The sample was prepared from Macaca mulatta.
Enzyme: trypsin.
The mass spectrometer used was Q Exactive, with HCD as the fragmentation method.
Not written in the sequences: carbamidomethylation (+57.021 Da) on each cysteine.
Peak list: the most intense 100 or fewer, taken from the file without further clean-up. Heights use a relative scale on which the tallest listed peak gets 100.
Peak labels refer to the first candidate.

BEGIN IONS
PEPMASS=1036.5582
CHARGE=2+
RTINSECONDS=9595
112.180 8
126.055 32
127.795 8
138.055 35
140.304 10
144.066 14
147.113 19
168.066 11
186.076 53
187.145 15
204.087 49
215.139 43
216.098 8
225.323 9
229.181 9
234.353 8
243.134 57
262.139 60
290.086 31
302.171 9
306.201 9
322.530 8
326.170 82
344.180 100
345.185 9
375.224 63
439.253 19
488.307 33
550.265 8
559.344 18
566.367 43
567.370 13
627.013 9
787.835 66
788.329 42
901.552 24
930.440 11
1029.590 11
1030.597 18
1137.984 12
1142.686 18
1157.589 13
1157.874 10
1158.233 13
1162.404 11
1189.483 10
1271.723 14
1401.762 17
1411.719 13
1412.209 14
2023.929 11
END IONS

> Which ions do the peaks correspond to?
344.180: b3, 326.170: b3-H2O, 375.224: y3, 262.139: y2, 243.134: b2, 215.139: a2, 488.307: y4, 147.113: y1, 439.253: b4-H2O, 1142.686: y10, 559.344: y5, 1271.723: y11, 1029.590: y9, 930.440: b8, 345.185: b3+i, 302.171: internal TIS, 216.098: internal SQ

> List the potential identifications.
IETISQEELQTQLAILDK (confident, 99%)